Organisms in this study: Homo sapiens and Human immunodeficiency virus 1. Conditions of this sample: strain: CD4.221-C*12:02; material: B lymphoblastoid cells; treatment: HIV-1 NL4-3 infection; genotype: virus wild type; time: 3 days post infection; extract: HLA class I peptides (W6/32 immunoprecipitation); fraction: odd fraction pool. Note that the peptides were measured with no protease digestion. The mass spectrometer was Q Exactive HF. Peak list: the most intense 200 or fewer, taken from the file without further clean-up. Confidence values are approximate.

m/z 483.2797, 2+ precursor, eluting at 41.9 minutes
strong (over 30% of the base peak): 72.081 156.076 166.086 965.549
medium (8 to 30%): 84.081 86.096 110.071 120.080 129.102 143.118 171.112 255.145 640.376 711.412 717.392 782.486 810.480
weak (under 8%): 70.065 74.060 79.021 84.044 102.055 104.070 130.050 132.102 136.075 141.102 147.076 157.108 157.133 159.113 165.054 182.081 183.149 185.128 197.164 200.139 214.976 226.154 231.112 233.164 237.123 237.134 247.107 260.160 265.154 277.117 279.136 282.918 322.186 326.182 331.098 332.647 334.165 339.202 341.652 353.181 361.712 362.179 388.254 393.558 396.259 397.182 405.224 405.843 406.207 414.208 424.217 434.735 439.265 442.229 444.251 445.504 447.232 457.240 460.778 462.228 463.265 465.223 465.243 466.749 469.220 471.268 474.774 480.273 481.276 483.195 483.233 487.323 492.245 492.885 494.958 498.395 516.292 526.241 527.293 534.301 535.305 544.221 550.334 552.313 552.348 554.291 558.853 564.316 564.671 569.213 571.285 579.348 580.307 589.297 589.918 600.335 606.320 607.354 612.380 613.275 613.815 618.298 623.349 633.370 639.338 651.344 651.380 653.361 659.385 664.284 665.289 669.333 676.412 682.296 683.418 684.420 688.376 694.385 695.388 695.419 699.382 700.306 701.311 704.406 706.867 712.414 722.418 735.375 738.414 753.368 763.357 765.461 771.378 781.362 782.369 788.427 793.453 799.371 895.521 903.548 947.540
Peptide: RAADLLAVH
Match confidence: confident
Molecular formula: C42H72N14O12
Monoisotopic mass: 964.5454 Da
Precursor error: -0.6 ppm
Matched intensity: 62%
Cleavages seen: 7 of 8
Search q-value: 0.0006
Protein's organism: Homo sapiens
Order not fixed by the main ion series: A3-D4
Annotated peaks: {"72.081": "imm. V", "86.096": "imm. L/I", "110.071": "imm. H", "143.118": "int. AV-CO", "156.076": "y1", "157.133": "int. LA-CO", "171.112": "int. AV", "185.128": "int. LA", "237.134": "y2-H2O", "255.145": "y2", "326.182": "y3", "397.182": "b4-NH3", "405.224": "y8++", "414.208": "b4", "439.265": "y4", "527.293": "b5", "552.348": "y5", "612.380": "a6", "623.349": "b6-NH3", "640.376": "b6", "683.418": "a7", "684.420": "a7 iso1", "694.385": "b7-NH3", "695.388": "b7-NH3 iso1", "711.412": "b7", "712.414": "b7 iso1", "738.414": "y7", "782.486": "a8", "793.453": "b8-NH3", "810.480": "b8", "965.549": "precursor"}